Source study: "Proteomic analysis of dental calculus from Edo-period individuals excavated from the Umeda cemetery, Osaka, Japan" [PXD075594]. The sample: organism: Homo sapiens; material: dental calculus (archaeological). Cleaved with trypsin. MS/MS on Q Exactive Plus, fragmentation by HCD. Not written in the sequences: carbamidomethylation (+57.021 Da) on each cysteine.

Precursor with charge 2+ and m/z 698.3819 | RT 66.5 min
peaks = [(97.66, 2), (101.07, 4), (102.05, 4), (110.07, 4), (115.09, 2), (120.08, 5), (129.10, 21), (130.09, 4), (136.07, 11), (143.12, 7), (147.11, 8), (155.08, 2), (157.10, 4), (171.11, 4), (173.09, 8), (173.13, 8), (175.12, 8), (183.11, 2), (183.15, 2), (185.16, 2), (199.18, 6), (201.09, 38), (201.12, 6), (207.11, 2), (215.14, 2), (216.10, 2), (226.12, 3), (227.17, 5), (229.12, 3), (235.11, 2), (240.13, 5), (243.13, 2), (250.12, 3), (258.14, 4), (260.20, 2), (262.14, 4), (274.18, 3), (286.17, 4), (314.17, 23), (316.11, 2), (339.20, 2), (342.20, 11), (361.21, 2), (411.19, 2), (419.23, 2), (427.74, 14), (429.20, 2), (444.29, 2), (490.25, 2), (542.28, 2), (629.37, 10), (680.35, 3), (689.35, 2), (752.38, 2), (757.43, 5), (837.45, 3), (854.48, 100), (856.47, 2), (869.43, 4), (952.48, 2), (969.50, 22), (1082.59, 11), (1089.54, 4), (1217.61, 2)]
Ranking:
#1 AEILDPQGQAVVR | 99%
Modified residues: none | Formula: C60H102N18O20 | Backbone bonds with an ion: 9 of 12 | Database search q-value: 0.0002
Ions assigned:
175.12,y1+
274.18,y2+
444.29,y4+
629.37,y6+
757.43,y7+
854.48,y8+
427.74,y8++
969.50,y9+
1082.59,y10+
201.09,b2+
314.17,b3+
542.28,b5+
837.45,y8-NH3+
419.23,y8-NH3++
173.09,a2+
286.17,a3+
143.12,internal-AV-CO
171.11,internal-AV
199.18,internal-IL-CO
201.12,internal-LD-CO
215.14,internal-EI-CO
226.12,internal-PQ
227.17,internal-IL
229.12,internal-LD
243.13,internal-EI
342.20,internal-ILD
101.07,imm(Q)
102.05,imm(E)